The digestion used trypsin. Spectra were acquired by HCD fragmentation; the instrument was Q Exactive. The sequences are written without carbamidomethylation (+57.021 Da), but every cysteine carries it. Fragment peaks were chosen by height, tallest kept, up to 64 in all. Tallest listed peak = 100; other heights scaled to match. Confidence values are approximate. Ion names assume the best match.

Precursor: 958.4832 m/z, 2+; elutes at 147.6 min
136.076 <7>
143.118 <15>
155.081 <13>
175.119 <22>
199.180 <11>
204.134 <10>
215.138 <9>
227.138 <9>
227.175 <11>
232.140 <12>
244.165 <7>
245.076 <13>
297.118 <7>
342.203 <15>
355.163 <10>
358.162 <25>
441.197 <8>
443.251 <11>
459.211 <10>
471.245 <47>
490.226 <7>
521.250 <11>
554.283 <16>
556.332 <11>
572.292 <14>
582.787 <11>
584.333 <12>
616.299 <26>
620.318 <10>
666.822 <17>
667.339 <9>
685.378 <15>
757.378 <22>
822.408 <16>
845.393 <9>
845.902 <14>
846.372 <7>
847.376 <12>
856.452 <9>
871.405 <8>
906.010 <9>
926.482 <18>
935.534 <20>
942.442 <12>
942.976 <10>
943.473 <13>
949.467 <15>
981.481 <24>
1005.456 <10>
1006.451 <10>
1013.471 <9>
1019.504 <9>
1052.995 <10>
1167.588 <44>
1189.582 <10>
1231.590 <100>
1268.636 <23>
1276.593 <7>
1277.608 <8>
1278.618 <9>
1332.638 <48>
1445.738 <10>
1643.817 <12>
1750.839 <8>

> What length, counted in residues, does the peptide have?
Its length is 17 residues.

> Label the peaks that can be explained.
175.12 → y(1) +R
232.14 → y(2) +G
521.25 → y(5) +M(ox)AA
620.32 → y(6) +V
757.38 → y(7) +H
856.45 → y(8) +V
1019.50 → y(9) +Y
1231.59 → y(11) +PD
616.30 → y(11)^2
1332.64 → y(12) +T
666.82 → y(12)^2
845.39 → y(15)^2 +DEI
227.18 → b(2) +LL
342.20 → b(3) +D
471.25 → b(4) +E
584.33 → b(5) +I
685.38 → b(6) +T
1167.59 → y(11)-CH4SO
1268.64 → y(12)-CH4SO
199.18 → a(2)
443.25 → a(4)
556.33 → a(5)
926.48 → precursor-CH4SO^2
215.14 → internal-IT
245.08 → internal-DE
358.16 → internal-LDE
459.21 → internal-DEIT
136.08 → imm(Y)

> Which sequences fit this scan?
LLDEITPDYVHVM(ox)AAGR - 99%

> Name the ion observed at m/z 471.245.
m/z 471.245 is due to b(4), that is, the first 4 residues (LLDE), charge 1+.